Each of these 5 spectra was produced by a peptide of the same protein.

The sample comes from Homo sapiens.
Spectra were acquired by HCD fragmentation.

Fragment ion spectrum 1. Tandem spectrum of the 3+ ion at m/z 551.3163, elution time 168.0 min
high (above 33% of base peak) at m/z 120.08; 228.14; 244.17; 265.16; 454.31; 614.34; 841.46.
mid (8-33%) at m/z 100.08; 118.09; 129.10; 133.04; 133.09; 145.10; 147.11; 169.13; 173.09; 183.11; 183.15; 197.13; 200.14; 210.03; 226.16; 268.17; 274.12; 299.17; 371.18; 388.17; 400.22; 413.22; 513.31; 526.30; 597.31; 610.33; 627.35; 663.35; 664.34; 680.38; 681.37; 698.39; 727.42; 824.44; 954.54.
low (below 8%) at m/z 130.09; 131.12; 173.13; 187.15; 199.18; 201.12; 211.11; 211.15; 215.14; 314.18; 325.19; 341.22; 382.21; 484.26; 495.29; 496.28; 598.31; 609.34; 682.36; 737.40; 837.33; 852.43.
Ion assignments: 244.17 is y2, 841.46 is y7, 454.31 is y4, 228.14 is internal LN, 614.34 is y5, 133.04 is immonium C(cam), 371.18 is internal LC(+57.02)P, 200.14 is internal LN-CO, 698.39 is b7, 727.42 is y6, 681.37 is b7-NH3, 145.10 is a2, 388.17 is internal NLC(+57.02), 173.09 is b2, 226.16 is y2-H2O, 824.44 is y7-NH3, 627.35 is b6, 147.11 is y1, 129.10 is y1-H2O, 274.12 is internal LC(+57.02), 680.38 is b7-H2O, 299.17 is internal LNA, 268.17 is b3-H2O, 513.31 is b5, 413.22 is internal NLNA, 183.15 is internal PL-CO, 610.33 is b6-NH3, 400.22 is b4, 197.13 is internal TL-H2O, 597.31 is y5-NH3, 341.22 is internal LNL, 495.29 is b5-H2O, 609.34 is b6-H2O, 187.15 is internal TL-CO, 496.28 is b5-NH3, 130.09 is y1-NH3, 211.15 is internal PL, 215.14 is internal TL, 484.26 is internal LC(+57.02)PL, 382.21 is b4-H2O
Match: ATLNLNAINLC(+57.02)PLPK [very strong]

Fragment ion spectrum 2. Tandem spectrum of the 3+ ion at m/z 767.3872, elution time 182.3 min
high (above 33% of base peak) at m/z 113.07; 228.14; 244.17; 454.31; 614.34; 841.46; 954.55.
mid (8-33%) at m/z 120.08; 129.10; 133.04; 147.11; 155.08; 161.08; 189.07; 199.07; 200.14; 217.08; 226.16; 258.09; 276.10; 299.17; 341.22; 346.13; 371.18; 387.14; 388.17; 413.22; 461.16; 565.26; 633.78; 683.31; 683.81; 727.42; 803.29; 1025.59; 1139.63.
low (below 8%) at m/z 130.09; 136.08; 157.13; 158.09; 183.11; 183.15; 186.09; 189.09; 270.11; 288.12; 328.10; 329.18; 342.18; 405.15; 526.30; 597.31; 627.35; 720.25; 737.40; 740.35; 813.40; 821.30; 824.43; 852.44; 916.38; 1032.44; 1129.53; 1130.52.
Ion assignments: 841.46 is y7, 244.17 is y2, 454.31 is y4, 228.14 is internal LN, 614.34 is y5, 954.55 is y8, 161.08 is a2, 727.42 is y6, 189.07 is b2, 217.08 is internal SE, 371.18 is internal LC(+57.02)P, 1025.59 is y9, 200.14 is internal LN-CO, 1139.63 is y10, 147.11 is y1, 299.17 is internal LNA, 133.04 is immonium C(cam), 387.14 is b4-H2O, 226.16 is y2-H2O, 413.22 is internal NLNA, 388.17 is internal NLC(+57.02), 276.10 is b3, 129.10 is y1-H2O, 199.07 is internal SE-H2O, 803.29 is b8-H2O, 341.22 is internal LNL, 461.16 is internal SEED, 258.09 is b3-H2O, 346.13 is internal SEE, 186.09 is internal NA, 158.09 is internal NA-CO, 189.09 is internal SE-CO, 821.30 is b8, 597.31 is y5-NH3, 824.43 is y7-NH3, 270.11 is internal DAT-H2O, 342.18 is internal NLN, 916.38 is b9-H2O, 130.09 is y1-NH3, 329.18 is internal TLN, 720.25 is b7, 288.12 is internal DAT, 405.15 is b4
Match: GMSEEDATLNLNAINLC(+57.02)PLPK [very strong]

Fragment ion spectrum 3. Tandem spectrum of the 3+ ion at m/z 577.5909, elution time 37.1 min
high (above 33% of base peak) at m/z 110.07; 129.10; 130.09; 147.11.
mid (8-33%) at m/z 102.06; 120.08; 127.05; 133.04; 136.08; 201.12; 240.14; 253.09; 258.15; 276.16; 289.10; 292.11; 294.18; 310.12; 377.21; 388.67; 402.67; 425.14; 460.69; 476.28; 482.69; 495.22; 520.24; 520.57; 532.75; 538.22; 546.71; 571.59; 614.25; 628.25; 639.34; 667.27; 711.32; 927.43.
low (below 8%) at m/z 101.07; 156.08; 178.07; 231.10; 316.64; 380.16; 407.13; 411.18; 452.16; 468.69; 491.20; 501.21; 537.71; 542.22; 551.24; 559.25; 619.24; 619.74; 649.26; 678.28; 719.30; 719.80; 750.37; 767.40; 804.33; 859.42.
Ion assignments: 110.07 is immonium H, 147.11 is y1, 129.10 is y1-H2O, 130.09 is y1-NH3, 377.21 is y3, 546.71 is b9++, 520.57 is y12+++ M+1, 258.15 is y2-H2O, 520.24 is y12+++, 133.04 is immonium C(cam), 136.08 is immonium Y, 628.25 is b10++, 292.11 is b3-H2O, 425.14 is b4, 667.27 is b6, 253.09 is internal DH, 102.06 is immonium E, 310.12 is b3, 276.16 is y2, 402.67 is b7++, 927.43 is y7, 639.34 is y5, 532.75 is y8++, 711.32 is y11++, 289.10 is internal C(+57.02)Q, 476.28 is y4, 482.69 is b8++, 571.59 is p-H2O+++, 201.12 is internal VT, 495.22 is internal HDLE, 767.40 is y6, 750.37 is y6-NH3, 452.16 is internal C(+57.02)QY, 407.13 is b4-H2O, 537.71 is b9-H2O++, 719.80 is b12-H2O++ M+1, 804.33 is b7, 231.10 is internal TE, 101.07 is immonium Q, 619.74 is b10-NH3++, 719.30 is b12-H2O++, 649.26 is b6-H2O, 619.24 is b10-H2O++
Match: GDHDLEHC(+57.02)QYVTEK [very strong]

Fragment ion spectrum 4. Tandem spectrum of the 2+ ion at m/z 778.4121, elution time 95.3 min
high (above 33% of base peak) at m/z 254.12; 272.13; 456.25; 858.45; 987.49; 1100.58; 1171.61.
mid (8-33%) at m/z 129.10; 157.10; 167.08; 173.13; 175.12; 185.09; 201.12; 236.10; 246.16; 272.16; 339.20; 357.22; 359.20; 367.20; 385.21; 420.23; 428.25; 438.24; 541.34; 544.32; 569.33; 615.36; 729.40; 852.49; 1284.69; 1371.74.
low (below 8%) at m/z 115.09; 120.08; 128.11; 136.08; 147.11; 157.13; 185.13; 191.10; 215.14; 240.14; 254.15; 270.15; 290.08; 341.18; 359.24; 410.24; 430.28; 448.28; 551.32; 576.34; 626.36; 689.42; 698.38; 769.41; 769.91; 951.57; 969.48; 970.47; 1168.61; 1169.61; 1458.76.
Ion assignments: 987.49 is y9, 1100.58 is y10, 254.12 is b3-H2O, 1171.61 is y11, 456.25 is b5, 858.45 is y8, 272.13 is b3, 729.40 is y7, 185.09 is b2, 357.22 is a4, 438.24 is b5-H2O, 367.20 is b4-H2O, 428.25 is a5, 385.21 is b4, 157.10 is a2, 201.12 is internal SL, 569.33 is b6, 175.12 is y1, 167.08 is b2-H2O, 173.13 is internal SL-CO, 615.36 is y6, 1284.69 is y12, 246.16 is y2, 272.16 is internal SLA, 544.32 is y5, 541.34 is a6, 1371.74 is y13, 359.20 is internal SSLA, 254.15 is internal SLA-H2O, 969.48 is y9-H2O, 359.24 is y3, 157.13 is internal LA-CO, 185.13 is internal LA, 970.47 is y9-NH3, 1458.76 is y14, 430.28 is y4, 698.38 is b7, 769.91 is p-NH3++, 551.32 is b6-H2O, 769.41 is p-H2O++
Match: PSSLAIQ(+0.98)ENANALAR [very strong]

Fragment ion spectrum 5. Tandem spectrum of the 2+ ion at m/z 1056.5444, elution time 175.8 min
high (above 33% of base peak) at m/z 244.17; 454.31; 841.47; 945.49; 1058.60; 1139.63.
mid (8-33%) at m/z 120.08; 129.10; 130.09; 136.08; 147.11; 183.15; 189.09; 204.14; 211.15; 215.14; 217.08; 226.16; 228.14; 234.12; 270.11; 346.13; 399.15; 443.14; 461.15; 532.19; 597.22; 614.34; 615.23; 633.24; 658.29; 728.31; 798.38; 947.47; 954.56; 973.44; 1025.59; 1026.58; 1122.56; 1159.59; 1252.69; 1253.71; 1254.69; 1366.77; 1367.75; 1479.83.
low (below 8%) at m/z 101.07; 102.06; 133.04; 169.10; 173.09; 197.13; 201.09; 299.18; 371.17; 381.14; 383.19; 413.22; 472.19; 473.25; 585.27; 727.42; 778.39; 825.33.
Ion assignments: 244.17 is y2, 454.31 is y4, 1139.63 is y10, 841.47 is y7, 614.34 is y5, 1366.77 is y12, 217.08 is b2, 1025.59 is y9, 954.56 is y8, 129.10 is y1-H2O, 189.09 is a2, 211.15 is internal PL, 615.23 is b6-H2O, 461.15 is b4, 147.11 is y1, 1252.69 is y11, 228.14 is internal LN, 728.31 is b7-H2O, 633.24 is b6, 183.15 is internal PL-CO, 346.13 is b3, 973.44 is b9, 1479.83 is y13, 443.14 is b4-H2O, 215.14 is internal TL, 226.16 is y2-H2O, 532.19 is b5, 130.09 is y1-NH3, 413.22 is internal NLNA, 197.13 is internal TL-H2O, 133.04 is immonium C(cam), 299.18 is internal LNA, 727.42 is y6, 102.06 is immonium E, 173.09 is internal AT
Match: SEEDATLNLNAINLC(+57.02)PLPK [very strong]

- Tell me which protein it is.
  Fructose-bisphosphate aldolase B (ALDOB, P05062).

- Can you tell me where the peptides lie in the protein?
  PSSLAIQENANALAR (159-173), GDHDLEHCQYVTEK (195-208), GMSEEDATLNLNAINLCPLPK (274-294), SEEDATLNLNAINLCPLPK (276-294), ATLNLNAINLCPLPK (280-294).

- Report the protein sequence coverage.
  50 of the 364 residues, or 14%.